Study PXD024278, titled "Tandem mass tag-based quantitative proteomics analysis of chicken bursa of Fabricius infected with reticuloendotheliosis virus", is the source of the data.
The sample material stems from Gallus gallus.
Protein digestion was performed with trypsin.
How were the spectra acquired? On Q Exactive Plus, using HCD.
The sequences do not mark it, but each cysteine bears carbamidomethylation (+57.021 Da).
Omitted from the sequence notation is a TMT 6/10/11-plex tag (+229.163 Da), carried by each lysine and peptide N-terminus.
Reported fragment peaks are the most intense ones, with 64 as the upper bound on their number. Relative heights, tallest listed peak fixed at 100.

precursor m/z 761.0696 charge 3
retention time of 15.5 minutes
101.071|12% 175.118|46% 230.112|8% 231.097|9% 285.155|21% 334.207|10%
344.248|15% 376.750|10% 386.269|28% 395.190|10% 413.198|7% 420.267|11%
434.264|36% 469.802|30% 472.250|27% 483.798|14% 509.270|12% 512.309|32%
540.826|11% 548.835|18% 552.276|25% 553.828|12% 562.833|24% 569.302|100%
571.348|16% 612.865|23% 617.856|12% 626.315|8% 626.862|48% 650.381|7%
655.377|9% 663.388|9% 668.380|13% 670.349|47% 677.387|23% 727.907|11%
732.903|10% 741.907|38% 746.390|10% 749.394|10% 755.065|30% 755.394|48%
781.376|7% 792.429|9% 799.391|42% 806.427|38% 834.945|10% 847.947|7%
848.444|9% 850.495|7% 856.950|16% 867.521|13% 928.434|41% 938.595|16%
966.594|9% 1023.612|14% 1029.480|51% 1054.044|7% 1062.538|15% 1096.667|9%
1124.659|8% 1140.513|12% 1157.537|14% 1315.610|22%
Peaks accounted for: y1 +R = 175.118, y4 +PAE = 472.250, y5 +P = 569.302, y5 2+ = 285.155, y6 +T = 670.349, y7 +E = 799.391, y8 +E = 928.434, y9 +T = 1029.480, y10 +Q = 1157.537, y12 +GT = 1315.610, b1 +R = 386.269, b4 2+ +PPS = 334.207, b6 +IS = 867.521, b6 2+ = 434.264, b7 +V = 966.594, b7 2+ = 483.798, b8 +G = 1023.612, b8 2+ = 512.309, b9 +T = 1124.659, b9 2+ = 562.833, b10 2+ +Q = 626.862, b11 2+ +T = 677.387, b12 2+ +E = 741.907, b13 2+ +E = 806.427, b14 2+ +T = 856.950, b18 2+ = 1054.044, y5-NH3 = 552.276, y7-H2O = 781.376, y10-NH3 = 1140.513, b4-NH3 = 650.381, b6-NH3 = 850.495, b9-H2O 2+ = 553.828, b10-H2O 2+ = 617.856, b11-H2O 2+ = 668.380, b12-H2O 2+ = 732.903, b14-H2O 2+ = 847.947, b14-NH3 2+ = 848.444, a7 = 938.595, a9 = 1096.667, prec-H2O 3+ = 755.065, prec-NH3 3+ = 755.394, int. TQ = 230.112, int. TE = 231.097, int. PPAE = 395.190, Q immonium = 101.071
Leading candidate: RPPSISVGTQTEETPPAER
Chance of being right: 99%
Share of listed intensity explained: 81% | Protein match: EMAP like 3 (EML3, A0A8V0XCG9) | Protein positions: 23-41 | Residues whose order the peaks leave open: P2-S4, I5-S6, P16-E18